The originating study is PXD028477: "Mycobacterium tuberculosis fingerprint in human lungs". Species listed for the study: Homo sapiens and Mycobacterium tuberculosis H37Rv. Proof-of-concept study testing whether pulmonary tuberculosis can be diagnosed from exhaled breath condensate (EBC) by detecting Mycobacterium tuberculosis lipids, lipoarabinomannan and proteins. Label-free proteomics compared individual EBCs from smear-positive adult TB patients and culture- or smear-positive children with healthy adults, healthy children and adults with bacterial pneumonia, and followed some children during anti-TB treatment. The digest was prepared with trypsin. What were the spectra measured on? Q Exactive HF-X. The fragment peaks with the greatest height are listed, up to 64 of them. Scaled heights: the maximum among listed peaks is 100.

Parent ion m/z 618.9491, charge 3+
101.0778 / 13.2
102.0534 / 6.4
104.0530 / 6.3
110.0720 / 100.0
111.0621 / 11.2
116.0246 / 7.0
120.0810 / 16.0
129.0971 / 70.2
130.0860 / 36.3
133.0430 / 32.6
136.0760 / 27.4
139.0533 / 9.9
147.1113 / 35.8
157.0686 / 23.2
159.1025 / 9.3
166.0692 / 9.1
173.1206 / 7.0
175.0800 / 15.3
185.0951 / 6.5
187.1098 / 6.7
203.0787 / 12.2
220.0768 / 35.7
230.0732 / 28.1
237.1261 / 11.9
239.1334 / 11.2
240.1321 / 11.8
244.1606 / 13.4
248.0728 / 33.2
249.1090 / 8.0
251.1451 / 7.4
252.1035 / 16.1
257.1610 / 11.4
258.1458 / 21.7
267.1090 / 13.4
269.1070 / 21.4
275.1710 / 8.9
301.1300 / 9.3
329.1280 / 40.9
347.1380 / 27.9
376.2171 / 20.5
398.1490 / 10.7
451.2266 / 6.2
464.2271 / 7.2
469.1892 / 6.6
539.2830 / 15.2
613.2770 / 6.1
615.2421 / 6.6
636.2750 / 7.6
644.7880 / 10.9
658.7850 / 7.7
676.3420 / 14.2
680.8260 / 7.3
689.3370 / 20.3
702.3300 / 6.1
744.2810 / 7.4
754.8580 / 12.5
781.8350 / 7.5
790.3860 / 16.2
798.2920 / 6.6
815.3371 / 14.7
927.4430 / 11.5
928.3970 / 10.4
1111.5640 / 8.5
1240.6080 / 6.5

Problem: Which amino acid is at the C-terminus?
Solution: The residue is lysine (K).

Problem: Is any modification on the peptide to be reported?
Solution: Yes. Modification(s): carbamidomethylation on C1.

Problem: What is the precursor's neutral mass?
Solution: 1853.825 Da, where the mass equals 3 times (m/z − 1.00728).

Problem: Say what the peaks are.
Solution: 147.11 [y1], 275.17 [y2], 376.22 [y3], 539.28 [y4], 676.34 [y5], 790.39 [y6], 927.44 [y7], 464.23 [y7^2], 1111.56 [y9], 1240.61 [y10], 689.34 [y11^2], 754.86 [y12^2], 248.07 [b2], 347.14 [b3], 615.24 [b5], 744.28 [b6], 928.40 [b8], 658.79 [b11^2], 130.09 [y1-NH3], 257.16 [y2-H2O], 258.15 [y2-NH3], 680.83 [y11-NH3^2], 329.13 [b3-H2O], 781.84 [b13-H2O^2], 133.04 [a1], 220.08 [a2], 613.28 [precursor-NH3^3], 187.11 [int(SV)], 267.11 [int(HE)], 269.11 [int(MH)], 301.13 [int(HY)], 398.15 [int(MHE)], 451.23 [int(HEAL)], 469.19 [int(MHEA)], 104.05 [imm M], 110.07 [imm H], 136.08 [imm Y]

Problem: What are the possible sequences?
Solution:
#1 C(cam)SVMHEALHNHYTQK - confident, 99%